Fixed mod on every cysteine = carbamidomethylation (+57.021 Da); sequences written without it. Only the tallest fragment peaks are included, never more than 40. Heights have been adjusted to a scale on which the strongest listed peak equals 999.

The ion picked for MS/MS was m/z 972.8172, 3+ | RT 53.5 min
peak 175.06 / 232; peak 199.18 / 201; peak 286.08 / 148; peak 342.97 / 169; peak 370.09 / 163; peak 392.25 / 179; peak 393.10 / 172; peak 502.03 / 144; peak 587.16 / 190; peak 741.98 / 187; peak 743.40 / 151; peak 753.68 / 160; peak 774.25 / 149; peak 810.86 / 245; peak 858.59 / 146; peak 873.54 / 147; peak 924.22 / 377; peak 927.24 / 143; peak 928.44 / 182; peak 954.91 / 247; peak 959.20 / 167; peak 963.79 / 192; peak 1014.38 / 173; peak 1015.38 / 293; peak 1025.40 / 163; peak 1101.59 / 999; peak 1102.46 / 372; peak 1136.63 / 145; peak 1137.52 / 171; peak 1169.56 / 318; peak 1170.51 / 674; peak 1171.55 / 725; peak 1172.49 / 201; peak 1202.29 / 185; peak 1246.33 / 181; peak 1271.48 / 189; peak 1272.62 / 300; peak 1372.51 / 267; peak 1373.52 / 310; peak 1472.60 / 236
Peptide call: WSIVAESKVCNAVVTGLSSGQEYQ(+0.98)FR - 0.45; WSIVAESKVCNAVVTGLSSGQ(+0.98)EYQFR - 0.20; WSIVAESKVCNAVVTGLSSGQEYQFR isolated at M+1 - 0.15
Interpreted peaks, taking the likeliest candidate: y1 (175.06), y5 (743.40), y7 (928.44), y17++ (959.20), b20-H2O++ (1014.38), y8 (1015.38), y21-H2O++ (1171.55), y11 (1272.62), y12 (1373.52), y13 (1472.60)

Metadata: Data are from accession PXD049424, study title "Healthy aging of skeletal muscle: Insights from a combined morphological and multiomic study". Sampled organism(s): Homo sapiens. The sample: material: skeletal muscle biopsy; clinical group: healthy (no neuromuscular disorder); extract: whole tissue protein lysate, tryptic digest. Digested with trypsin. The fragmentation method was HCD, and the measurements were made on Orbitrap Fusion Lumos. Low-resolution MS/MS; allow 0.5 m/z on fragment masses.